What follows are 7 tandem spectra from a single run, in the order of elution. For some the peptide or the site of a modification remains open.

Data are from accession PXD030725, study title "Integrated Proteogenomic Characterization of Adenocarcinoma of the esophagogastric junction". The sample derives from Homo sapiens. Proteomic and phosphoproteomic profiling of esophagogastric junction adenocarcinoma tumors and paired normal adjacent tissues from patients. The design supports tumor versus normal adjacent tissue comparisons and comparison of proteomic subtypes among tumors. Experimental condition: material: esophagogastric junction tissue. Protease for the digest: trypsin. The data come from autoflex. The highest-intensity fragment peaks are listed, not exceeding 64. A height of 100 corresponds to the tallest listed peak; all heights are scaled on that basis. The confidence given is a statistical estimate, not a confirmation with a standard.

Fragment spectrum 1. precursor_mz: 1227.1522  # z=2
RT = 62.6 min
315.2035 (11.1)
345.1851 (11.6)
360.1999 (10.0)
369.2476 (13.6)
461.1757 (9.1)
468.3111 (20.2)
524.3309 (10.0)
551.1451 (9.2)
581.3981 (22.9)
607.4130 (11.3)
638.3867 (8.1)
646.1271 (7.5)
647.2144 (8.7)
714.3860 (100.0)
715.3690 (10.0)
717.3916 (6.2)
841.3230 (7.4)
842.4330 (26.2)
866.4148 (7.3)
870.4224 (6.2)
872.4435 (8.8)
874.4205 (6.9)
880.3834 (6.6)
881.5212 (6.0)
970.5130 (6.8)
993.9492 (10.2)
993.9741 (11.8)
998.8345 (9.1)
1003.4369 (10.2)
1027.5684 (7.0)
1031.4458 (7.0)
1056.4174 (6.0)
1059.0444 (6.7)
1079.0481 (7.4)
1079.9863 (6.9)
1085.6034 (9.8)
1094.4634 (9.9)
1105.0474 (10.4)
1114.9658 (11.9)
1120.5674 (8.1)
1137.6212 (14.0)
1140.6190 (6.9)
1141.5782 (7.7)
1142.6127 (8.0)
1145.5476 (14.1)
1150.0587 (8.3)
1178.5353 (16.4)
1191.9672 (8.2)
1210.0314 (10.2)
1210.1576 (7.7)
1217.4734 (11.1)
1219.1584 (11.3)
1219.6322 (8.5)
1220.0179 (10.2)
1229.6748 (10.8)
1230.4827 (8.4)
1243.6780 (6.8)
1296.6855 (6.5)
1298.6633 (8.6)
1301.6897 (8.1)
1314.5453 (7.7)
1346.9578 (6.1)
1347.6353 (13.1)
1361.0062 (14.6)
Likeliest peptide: AIIAVLSTEEQSAGLQQPSGIGQR
ID confidence: 0.90
Other contenders: none
Molecular formula: C104H177N31O37
Monoisotopic mass: 2452.2922 Da
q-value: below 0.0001
Labelled peaks:
315.2035 (11.1) [?]
345.1851 (11.6) [?]
360.1999 (10.0) [y3]
369.2476 (13.6) [b4]
461.1757 (9.1) [?]
468.3111 (20.2) [b5]
524.3309 (10.0) [?]
551.1451 (9.2) [?]
581.3981 (22.9) [b6]
607.4130 (11.3) [?]
638.3867 (8.1) [?]
646.1271 (7.5) [?]
647.2144 (8.7) [?]
714.3860 (100.0) [y7]
715.3690 (10.0) [?]
717.3916 (6.2) [?]
841.3230 (7.4) [?]
842.4330 (26.2) [y8]
866.4148 (7.3) [?]
870.4224 (6.2) [?]
872.4435 (8.8) [?]
874.4205 (6.9) [?]
880.3834 (6.6) [?]
881.5212 (6.0) [?]
970.5130 (6.8) [y9]
993.9492 (10.2) [?]
993.9741 (11.8) [?]
998.8345 (9.1) [?]
1003.4369 (10.2) [?]
1027.5684 (7.0) [b10]
1031.4458 (7.0) [?]
1056.4174 (6.0) [?]
1059.0444 (6.7) [?]
1079.0481 (7.4) [?]
1079.9863 (6.9) [?]
1085.6034 (9.8) [?]
1094.4634 (9.9) [?]
1105.0474 (10.4) [?]
1114.9658 (11.9) [?]
1120.5674 (8.1) [?]
1137.6212 (14.0) [b11-H2O]
1140.6190 (6.9) [y11]
1141.5782 (7.7) [?]
1142.6127 (8.0) [?]
1145.5476 (14.1) [?]
1150.0587 (8.3) [?]
1178.5353 (16.4) [?]
1191.9672 (8.2) [?]
1210.0314 (10.2) [?]
1210.1576 (7.7) [?]
1217.4734 (11.1) [?]
1219.1584 (11.3) [?]
1219.6322 (8.5) [?]
1220.0179 (10.2) [?]
1229.6748 (10.8) [?]
1230.4827 (8.4) [?]
1243.6780 (6.8) [?]
1296.6855 (6.5) [b13-NH3]
1298.6633 (8.6) [y13]
1301.6897 (8.1) [?]
1314.5453 (7.7) [?]
1346.9578 (6.1) [?]
1347.6353 (13.1) [?]
1361.0062 (14.6) [?]

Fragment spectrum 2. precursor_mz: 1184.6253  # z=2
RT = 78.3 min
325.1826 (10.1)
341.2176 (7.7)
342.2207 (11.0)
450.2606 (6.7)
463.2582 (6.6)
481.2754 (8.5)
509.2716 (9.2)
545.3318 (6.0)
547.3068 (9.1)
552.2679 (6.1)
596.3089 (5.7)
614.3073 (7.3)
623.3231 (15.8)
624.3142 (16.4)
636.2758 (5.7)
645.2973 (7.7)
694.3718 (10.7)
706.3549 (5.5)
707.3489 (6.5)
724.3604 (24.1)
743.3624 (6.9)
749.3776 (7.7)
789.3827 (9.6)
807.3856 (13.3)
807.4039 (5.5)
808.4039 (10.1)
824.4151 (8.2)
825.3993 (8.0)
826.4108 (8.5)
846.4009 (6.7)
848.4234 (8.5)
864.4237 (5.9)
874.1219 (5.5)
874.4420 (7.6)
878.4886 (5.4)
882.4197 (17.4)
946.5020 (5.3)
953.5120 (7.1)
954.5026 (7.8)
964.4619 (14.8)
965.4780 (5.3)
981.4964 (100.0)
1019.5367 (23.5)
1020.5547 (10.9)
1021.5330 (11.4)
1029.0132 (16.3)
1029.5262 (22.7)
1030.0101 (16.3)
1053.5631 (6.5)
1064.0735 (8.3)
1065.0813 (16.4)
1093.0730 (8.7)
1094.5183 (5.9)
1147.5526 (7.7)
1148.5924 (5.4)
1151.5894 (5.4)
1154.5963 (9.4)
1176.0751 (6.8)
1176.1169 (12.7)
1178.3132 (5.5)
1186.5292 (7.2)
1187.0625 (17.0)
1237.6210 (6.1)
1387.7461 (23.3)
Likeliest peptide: (+26)-ASGPGLNTTGVPASLPVEFTIDAK
ID confidence: 0.40
Other contenders: none
Labelled peaks:
325.1826 (10.1) [?]
341.2176 (7.7) [?]
342.2207 (11.0) [?]
450.2606 (6.7) [?]
463.2582 (6.6) [?]
481.2754 (8.5) [a6]
509.2716 (9.2) [b6]
545.3318 (6.0) [?]
547.3068 (9.1) [y5]
552.2679 (6.1) [?]
596.3089 (5.7) [?]
614.3073 (7.3) [?]
623.3231 (15.8) [b7]
624.3142 (16.4) [?]
636.2758 (5.7) [?]
645.2973 (7.7) [?]
694.3718 (10.7) [y6]
706.3549 (5.5) [b8-H2O]
707.3489 (6.5) [?]
724.3604 (24.1) [b8]
743.3624 (6.9) [?]
749.3776 (7.7) [?]
789.3827 (9.6) [?]
807.3856 (13.3) [?]
807.4039 (5.5) [b9-H2O]
808.4039 (10.1) [?]
824.4151 (8.2) [?]
825.3993 (8.0) [b9]
826.4108 (8.5) [?]
846.4009 (6.7) [?]
848.4234 (8.5) [?]
864.4237 (5.9) [b10-H2O]
874.1219 (5.5) [?]
874.4420 (7.6) [?]
878.4886 (5.4) [?]
882.4197 (17.4) [b10]
946.5020 (5.3) [?]
953.5120 (7.1) [?]
954.5026 (7.8) [?]
964.4619 (14.8) [b11-NH3]
965.4780 (5.3) [?]
981.4964 (100.0) [b11]
1019.5367 (23.5) [y9]
1020.5547 (10.9) [?]
1021.5330 (11.4) [?]
1029.0132 (16.3) [?]
1029.5262 (22.7) [?]
1030.0101 (16.3) [?]
1053.5631 (6.5) [?]
1064.0735 (8.3) [y21^2]
1065.0813 (16.4) [?]
1093.0730 (8.7) [?]
1094.5183 (5.9) [?]
1147.5526 (7.7) [?]
1148.5924 (5.4) [?]
1151.5894 (5.4) [?]
1154.5963 (9.4) [?]
1176.0751 (6.8) [?]
1176.1169 (12.7) [prec-NH3^2]
1178.3132 (5.5) [?]
1186.5292 (7.2) [?]
1187.0625 (17.0) [?]
1237.6210 (6.1) [?]
1387.7461 (23.3) [y13]

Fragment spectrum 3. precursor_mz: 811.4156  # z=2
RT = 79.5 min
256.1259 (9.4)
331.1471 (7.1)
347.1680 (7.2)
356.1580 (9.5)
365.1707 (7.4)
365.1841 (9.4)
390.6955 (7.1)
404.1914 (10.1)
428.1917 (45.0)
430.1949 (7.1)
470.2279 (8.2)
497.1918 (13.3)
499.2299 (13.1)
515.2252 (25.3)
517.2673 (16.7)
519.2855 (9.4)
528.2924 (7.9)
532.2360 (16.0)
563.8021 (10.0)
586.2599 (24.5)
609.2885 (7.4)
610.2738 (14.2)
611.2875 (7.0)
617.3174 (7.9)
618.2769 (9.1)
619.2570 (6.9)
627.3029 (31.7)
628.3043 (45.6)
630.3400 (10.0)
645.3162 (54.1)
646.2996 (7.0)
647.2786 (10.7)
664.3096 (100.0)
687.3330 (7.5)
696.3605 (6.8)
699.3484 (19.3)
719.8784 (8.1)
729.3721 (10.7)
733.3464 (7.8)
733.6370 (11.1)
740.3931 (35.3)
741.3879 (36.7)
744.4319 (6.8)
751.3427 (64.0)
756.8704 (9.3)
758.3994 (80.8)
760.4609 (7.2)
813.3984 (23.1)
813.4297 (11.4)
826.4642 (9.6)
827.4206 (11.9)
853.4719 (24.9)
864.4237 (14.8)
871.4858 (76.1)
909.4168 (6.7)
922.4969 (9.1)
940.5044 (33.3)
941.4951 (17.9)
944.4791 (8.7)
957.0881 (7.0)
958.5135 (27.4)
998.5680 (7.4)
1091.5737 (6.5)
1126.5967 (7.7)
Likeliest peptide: QASSGTIILSPAMQAF
ID confidence: 0.90
Other contenders: none
Molecular formula: C71H116N18O23S
Monoisotopic mass: 1620.8181 Da
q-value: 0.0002
Labelled peaks:
256.1259 (9.4) [int. SPA]
331.1471 (7.1) [?]
347.1680 (7.2) [y3-H2O]
356.1580 (9.5) [b4-H2O]
365.1707 (7.4) [?]
365.1841 (9.4) [y3]
390.6955 (7.1) [?]
404.1914 (10.1) [?]
428.1917 (45.0) [int. PAMQ]
430.1949 (7.1) [?]
470.2279 (8.2) [?]
497.1918 (13.3) [?]
499.2299 (13.1) [int. PAMQA]
515.2252 (25.3) [?]
517.2673 (16.7) [?]
519.2855 (9.4) [?]
528.2924 (7.9) [?]
532.2360 (16.0) [b6]
563.8021 (10.0) [?]
586.2599 (24.5) [?]
609.2885 (7.4) [?]
610.2738 (14.2) [?]
611.2875 (7.0) [?]
617.3174 (7.9) [?]
618.2769 (9.1) [?]
619.2570 (6.9) [?]
627.3029 (31.7) [b7-H2O]
628.3043 (45.6) [?]
630.3400 (10.0) [?]
645.3162 (54.1) [b7]
646.2996 (7.0) [?]
647.2786 (10.7) [y6-NH3]
664.3096 (100.0) [y6]
687.3330 (7.5) [?]
696.3605 (6.8) [?]
699.3484 (19.3) [?]
719.8784 (8.1) [?]
729.3721 (10.7) [?]
733.3464 (7.8) [?]
733.6370 (11.1) [?]
740.3931 (35.3) [b8-H2O]
741.3879 (36.7) [?]
744.4319 (6.8) [?]
751.3427 (64.0) [y7]
756.8704 (9.3) [?]
758.3994 (80.8) [b8]
760.4609 (7.2) [?]
813.3984 (23.1) [?]
813.4297 (11.4) [?]
826.4642 (9.6) [?]
827.4206 (11.9) [?]
853.4719 (24.9) [b9-H2O]
864.4237 (14.8) [y8]
871.4858 (76.1) [b9]
909.4168 (6.7) [?]
922.4969 (9.1) [?]
940.5044 (33.3) [b10-H2O]
941.4951 (17.9) [b10-NH3]
944.4791 (8.7) [?]
957.0881 (7.0) [?]
958.5135 (27.4) [b10]
998.5680 (7.4) [?]
1091.5737 (6.5) [?]
1126.5967 (7.7) [b12]

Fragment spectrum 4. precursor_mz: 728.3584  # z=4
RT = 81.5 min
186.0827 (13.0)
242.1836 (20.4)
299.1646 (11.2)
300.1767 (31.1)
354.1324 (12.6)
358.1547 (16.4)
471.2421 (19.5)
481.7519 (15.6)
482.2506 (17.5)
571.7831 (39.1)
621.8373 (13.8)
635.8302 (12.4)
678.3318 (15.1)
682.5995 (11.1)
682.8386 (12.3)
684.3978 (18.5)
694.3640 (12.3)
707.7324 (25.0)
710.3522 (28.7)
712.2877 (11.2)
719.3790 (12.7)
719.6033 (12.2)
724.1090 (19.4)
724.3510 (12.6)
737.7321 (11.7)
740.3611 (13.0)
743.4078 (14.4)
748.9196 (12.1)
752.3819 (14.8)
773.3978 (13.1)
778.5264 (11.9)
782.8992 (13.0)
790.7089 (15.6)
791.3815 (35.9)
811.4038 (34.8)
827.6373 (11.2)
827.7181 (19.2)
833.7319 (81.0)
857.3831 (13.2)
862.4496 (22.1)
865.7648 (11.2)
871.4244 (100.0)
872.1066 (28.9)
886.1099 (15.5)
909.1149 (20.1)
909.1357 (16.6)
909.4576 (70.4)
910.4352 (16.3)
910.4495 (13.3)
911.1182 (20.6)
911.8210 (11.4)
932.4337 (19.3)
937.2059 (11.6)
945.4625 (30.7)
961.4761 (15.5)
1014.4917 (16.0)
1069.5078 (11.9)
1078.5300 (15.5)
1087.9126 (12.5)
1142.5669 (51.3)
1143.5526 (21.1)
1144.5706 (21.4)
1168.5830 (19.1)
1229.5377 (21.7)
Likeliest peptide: GQLIEDVEHTFEEIKPLYEHLHAY
ID confidence: 0.90
Other contenders: none
Molecular formula: C134H196N32O41
Monoisotopic mass: 2909.4236 Da
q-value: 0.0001
Labelled peaks:
186.0827 (13.0) [?]
242.1836 (20.4) [?]
299.1646 (11.2) [?]
300.1767 (31.1) [?]
354.1324 (12.6) [?]
358.1547 (16.4) [?]
471.2421 (19.5) [int. LIED]
481.7519 (15.6) [?]
482.2506 (17.5) [?]
571.7831 (39.1) [y9^2]
621.8373 (13.8) [?]
635.8302 (12.4) [y10^2]
678.3318 (15.1) [?]
682.5995 (11.1) [?]
682.8386 (12.3) [?]
684.3978 (18.5) [?]
694.3640 (12.3) [?]
707.7324 (25.0) [?]
710.3522 (28.7) [?]
712.2877 (11.2) [?]
719.3790 (12.7) [?]
719.6033 (12.2) [?]
724.1090 (19.4) [prec-NH3^4]
724.3510 (12.6) [?]
737.7321 (11.7) [?]
740.3611 (13.0) [?]
743.4078 (14.4) [?]
748.9196 (12.1) [?]
752.3819 (14.8) [y18^3]
773.3978 (13.1) [?]
778.5264 (11.9) [?]
782.8992 (13.0) [?]
790.7089 (15.6) [y19^3]
791.3815 (35.9) [?]
811.4038 (34.8) [?]
827.6373 (11.2) [?]
827.7181 (19.2) [?]
833.7319 (81.0) [y20^3]
857.3831 (13.2) [?]
862.4496 (22.1) [?]
865.7648 (11.2) [?]
871.4244 (100.0) [y21^3]
872.1066 (28.9) [?]
886.1099 (15.5) [?]
909.1149 (20.1) [y22^3]
909.1357 (16.6) [?]
909.4576 (70.4) [?]
910.4352 (16.3) [?]
910.4495 (13.3) [b23^3]
911.1182 (20.6) [?]
911.8210 (11.4) [?]
932.4337 (19.3) [y7]
937.2059 (11.6) [?]
945.4625 (30.7) [y15^2]
961.4761 (15.5) [?]
1014.4917 (16.0) [?]
1069.5078 (11.9) [y17-H2O^2]
1078.5300 (15.5) [y17^2]
1087.9126 (12.5) [?]
1142.5669 (51.3) [y9]
1143.5526 (21.1) [?]
1144.5706 (21.4) [?]
1168.5830 (19.1) [?]
1229.5377 (21.7) [?]

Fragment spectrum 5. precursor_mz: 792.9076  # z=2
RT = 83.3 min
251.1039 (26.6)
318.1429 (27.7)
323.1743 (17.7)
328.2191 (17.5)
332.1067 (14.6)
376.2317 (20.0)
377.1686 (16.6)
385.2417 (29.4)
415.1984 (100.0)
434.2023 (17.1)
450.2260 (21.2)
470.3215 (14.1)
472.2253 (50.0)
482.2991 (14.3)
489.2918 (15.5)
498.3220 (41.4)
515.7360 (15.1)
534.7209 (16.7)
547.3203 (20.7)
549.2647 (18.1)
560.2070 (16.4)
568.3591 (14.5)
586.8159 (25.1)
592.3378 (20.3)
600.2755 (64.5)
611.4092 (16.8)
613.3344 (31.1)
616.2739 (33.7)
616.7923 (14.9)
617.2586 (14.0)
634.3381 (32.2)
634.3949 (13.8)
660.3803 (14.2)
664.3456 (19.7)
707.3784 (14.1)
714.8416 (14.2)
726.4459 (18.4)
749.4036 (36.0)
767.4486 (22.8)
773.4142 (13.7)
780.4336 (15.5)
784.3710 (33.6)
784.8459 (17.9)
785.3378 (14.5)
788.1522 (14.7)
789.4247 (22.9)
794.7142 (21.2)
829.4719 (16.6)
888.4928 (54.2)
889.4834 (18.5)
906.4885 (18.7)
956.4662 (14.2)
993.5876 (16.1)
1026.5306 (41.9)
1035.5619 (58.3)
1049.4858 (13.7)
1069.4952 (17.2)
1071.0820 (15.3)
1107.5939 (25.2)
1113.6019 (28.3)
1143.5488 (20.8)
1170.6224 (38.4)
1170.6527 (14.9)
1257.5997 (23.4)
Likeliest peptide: TLLGIIDC(cam)VQGPPAM
ID confidence: 0.99
Other contenders: none
Molecular formula: C69H117N17O21S2
Monoisotopic mass: 1583.8051 Da
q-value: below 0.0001
Labelled peaks:
251.1039 (26.6) [?]
318.1429 (27.7) [y3]
323.1743 (17.7) [?]
328.2191 (17.5) [b3]
332.1067 (14.6) [?]
376.2317 (20.0) [?]
377.1686 (16.6) [?]
385.2417 (29.4) [b4]
415.1984 (100.0) [y4]
434.2023 (17.1) [?]
450.2260 (21.2) [?]
470.3215 (14.1) [?]
472.2253 (50.0) [y5]
482.2991 (14.3) [?]
489.2918 (15.5) [?]
498.3220 (41.4) [b5]
515.7360 (15.1) [?]
534.7209 (16.7) [?]
547.3203 (20.7) [?]
549.2647 (18.1) [?]
560.2070 (16.4) [?]
568.3591 (14.5) [?]
586.8159 (25.1) [?]
592.3378 (20.3) [?]
600.2755 (64.5) [y6]
611.4092 (16.8) [b6]
613.3344 (31.1) [?]
616.2739 (33.7) [?]
616.7923 (14.9) [?]
617.2586 (14.0) [?]
634.3381 (32.2) [?]
634.3949 (13.8) [?]
660.3803 (14.2) [?]
664.3456 (19.7) [?]
707.3784 (14.1) [?]
714.8416 (14.2) [?]
726.4459 (18.4) [b7]
749.4036 (36.0) [?]
767.4486 (22.8) [?]
773.4142 (13.7) [?]
780.4336 (15.5) [?]
784.3710 (33.6) [?]
784.8459 (17.9) [?]
785.3378 (14.5) [?]
788.1522 (14.7) [?]
789.4247 (22.9) [?]
794.7142 (21.2) [?]
829.4719 (16.6) [?]
888.4928 (54.2) [?]
889.4834 (18.5) [?]
906.4885 (18.7) [?]
956.4662 (14.2) [?]
993.5876 (16.1) [?]
1026.5306 (41.9) [?]
1035.5619 (58.3) [?]
1049.4858 (13.7) [?]
1069.4952 (17.2) [y10-H2O]
1071.0820 (15.3) [?]
1107.5939 (25.2) [?]
1113.6019 (28.3) [b10]
1143.5488 (20.8) [?]
1170.6224 (38.4) [b11]
1170.6527 (14.9) [?]
1257.5997 (23.4) [y12]

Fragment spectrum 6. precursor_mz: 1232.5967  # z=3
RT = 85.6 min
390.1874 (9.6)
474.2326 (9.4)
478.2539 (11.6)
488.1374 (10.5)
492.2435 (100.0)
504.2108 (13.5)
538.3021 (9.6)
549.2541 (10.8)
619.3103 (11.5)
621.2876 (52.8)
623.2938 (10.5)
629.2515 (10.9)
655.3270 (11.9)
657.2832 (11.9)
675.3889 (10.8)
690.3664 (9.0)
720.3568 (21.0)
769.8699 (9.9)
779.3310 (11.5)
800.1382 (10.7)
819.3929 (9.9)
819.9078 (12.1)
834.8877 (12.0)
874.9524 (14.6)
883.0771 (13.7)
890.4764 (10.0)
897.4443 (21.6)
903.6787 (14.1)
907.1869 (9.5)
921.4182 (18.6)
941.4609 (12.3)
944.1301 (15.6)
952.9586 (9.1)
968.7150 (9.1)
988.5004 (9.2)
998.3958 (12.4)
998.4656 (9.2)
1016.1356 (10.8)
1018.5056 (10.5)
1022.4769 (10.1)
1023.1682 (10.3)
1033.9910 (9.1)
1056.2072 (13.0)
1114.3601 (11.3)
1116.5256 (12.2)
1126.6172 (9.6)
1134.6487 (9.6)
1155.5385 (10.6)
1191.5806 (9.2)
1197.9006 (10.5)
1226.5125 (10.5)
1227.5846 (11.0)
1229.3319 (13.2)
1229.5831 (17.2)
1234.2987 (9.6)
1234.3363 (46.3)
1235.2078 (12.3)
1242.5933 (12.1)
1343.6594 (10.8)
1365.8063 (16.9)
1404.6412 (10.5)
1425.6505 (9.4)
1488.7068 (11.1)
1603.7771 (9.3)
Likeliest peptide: ALC(cam)GFTEAAAQAAYLVGVSDPNSQAGQQGLVEPTQF
ID confidence: 0.90
Other contenders: none
Molecular formula: C161H247N43O55S
Monoisotopic mass: 3694.7573 Da
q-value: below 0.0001
Labelled peaks:
390.1874 (9.6) [?]
474.2326 (9.4) [y4-H2O]
478.2539 (11.6) [?]
488.1374 (10.5) [?]
492.2435 (100.0) [y4]
504.2108 (13.5) [?]
538.3021 (9.6) [?]
549.2541 (10.8) [b5]
619.3103 (11.5) [?]
621.2876 (52.8) [y5]
623.2938 (10.5) [?]
629.2515 (10.9) [?]
655.3270 (11.9) [?]
657.2832 (11.9) [?]
675.3889 (10.8) [?]
690.3664 (9.0) [?]
720.3568 (21.0) [y6]
769.8699 (9.9) [?]
779.3310 (11.5) [b7]
800.1382 (10.7) [?]
819.3929 (9.9) [?]
819.9078 (12.1) [?]
834.8877 (12.0) [?]
874.9524 (14.6) [?]
883.0771 (13.7) [?]
890.4764 (10.0) [y8]
897.4443 (21.6) [?]
903.6787 (14.1) [?]
907.1869 (9.5) [?]
921.4182 (18.6) [b9]
941.4609 (12.3) [?]
944.1301 (15.6) [?]
952.9586 (9.1) [?]
968.7150 (9.1) [?]
988.5004 (9.2) [?]
998.3958 (12.4) [?]
998.4656 (9.2) [?]
1016.1356 (10.8) [?]
1018.5056 (10.5) [y9]
1022.4769 (10.1) [?]
1023.1682 (10.3) [?]
1033.9910 (9.1) [?]
1056.2072 (13.0) [?]
1114.3601 (11.3) [?]
1116.5256 (12.2) [?]
1126.6172 (9.6) [?]
1134.6487 (9.6) [?]
1155.5385 (10.6) [?]
1191.5806 (9.2) [?]
1197.9006 (10.5) [?]
1226.5125 (10.5) [?]
1227.5846 (11.0) [?]
1229.3319 (13.2) [?]
1229.5831 (17.2) [?]
1234.2987 (9.6) [?]
1234.3363 (46.3) [?]
1235.2078 (12.3) [?]
1242.5933 (12.1) [?]
1343.6594 (10.8) [?]
1365.8063 (16.9) [?]
1404.6412 (10.5) [?]
1425.6505 (9.4) [b14]
1488.7068 (11.1) [?]
1603.7771 (9.3) [y15]

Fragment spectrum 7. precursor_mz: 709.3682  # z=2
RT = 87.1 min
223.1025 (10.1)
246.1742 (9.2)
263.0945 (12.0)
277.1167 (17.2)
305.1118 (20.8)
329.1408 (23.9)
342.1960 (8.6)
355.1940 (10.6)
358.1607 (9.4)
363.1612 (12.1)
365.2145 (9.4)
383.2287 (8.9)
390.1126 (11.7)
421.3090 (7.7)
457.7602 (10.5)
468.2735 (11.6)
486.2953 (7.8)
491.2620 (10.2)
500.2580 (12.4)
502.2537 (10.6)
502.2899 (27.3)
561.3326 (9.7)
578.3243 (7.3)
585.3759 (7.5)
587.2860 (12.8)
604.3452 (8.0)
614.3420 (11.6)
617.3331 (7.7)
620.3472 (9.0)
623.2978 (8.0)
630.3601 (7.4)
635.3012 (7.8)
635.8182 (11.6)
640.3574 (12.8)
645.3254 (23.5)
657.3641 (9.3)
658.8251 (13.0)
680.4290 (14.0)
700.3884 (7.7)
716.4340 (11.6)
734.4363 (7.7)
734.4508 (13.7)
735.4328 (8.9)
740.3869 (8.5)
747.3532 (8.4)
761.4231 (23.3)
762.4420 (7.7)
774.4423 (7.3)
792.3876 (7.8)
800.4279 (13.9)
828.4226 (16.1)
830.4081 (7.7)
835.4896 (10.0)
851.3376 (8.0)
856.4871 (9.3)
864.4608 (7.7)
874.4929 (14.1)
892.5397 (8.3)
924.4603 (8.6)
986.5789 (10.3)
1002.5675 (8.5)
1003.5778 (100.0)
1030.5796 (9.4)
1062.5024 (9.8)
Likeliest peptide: SALTIQFIQSYF
ID confidence: 0.85
Other contenders: none
Molecular formula: C68H100N14O19
Monoisotopic mass: 1416.7289 Da
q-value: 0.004
Labelled peaks:
223.1025 (10.1) [?]
246.1742 (9.2) [?]
263.0945 (12.0) [?]
277.1167 (17.2) [?]
305.1118 (20.8) [?]
329.1408 (23.9) [?]
342.1960 (8.6) [?]
355.1940 (10.6) [?]
358.1607 (9.4) [?]
363.1612 (12.1) [?]
365.2145 (9.4) [?]
383.2287 (8.9) [?]
390.1126 (11.7) [?]
421.3090 (7.7) [?]
457.7602 (10.5) [?]
468.2735 (11.6) [?]
486.2953 (7.8) [b5]
491.2620 (10.2) [?]
500.2580 (12.4) [?]
502.2537 (10.6) [?]
502.2899 (27.3) [?]
561.3326 (9.7) [?]
578.3243 (7.3) [?]
585.3759 (7.5) [?]
587.2860 (12.8) [?]
604.3452 (8.0) [?]
614.3420 (11.6) [?]
617.3331 (7.7) [?]
620.3472 (9.0) [?]
623.2978 (8.0) [?]
630.3601 (7.4) [?]
635.3012 (7.8) [?]
635.8182 (11.6) [?]
640.3574 (12.8) [?]
645.3254 (23.5) [?]
657.3641 (9.3) [?]
658.8251 (13.0) [?]
680.4290 (14.0) [?]
700.3884 (7.7) [?]
716.4340 (11.6) [?]
734.4363 (7.7) [?]
734.4508 (13.7) [?]
735.4328 (8.9) [?]
740.3869 (8.5) [?]
747.3532 (8.4) [?]
761.4231 (23.3) [b7]
762.4420 (7.7) [?]
774.4423 (7.3) [?]
792.3876 (7.8) [?]
800.4279 (13.9) [?]
828.4226 (16.1) [?]
830.4081 (7.7) [?]
835.4896 (10.0) [?]
851.3376 (8.0) [?]
856.4871 (9.3) [?]
864.4608 (7.7) [?]
874.4929 (14.1) [?]
892.5397 (8.3) [?]
924.4603 (8.6) [?]
986.5789 (10.3) [?]
1002.5675 (8.5) [b9]
1003.5778 (100.0) [?]
1030.5796 (9.4) [?]
1062.5024 (9.8) [?]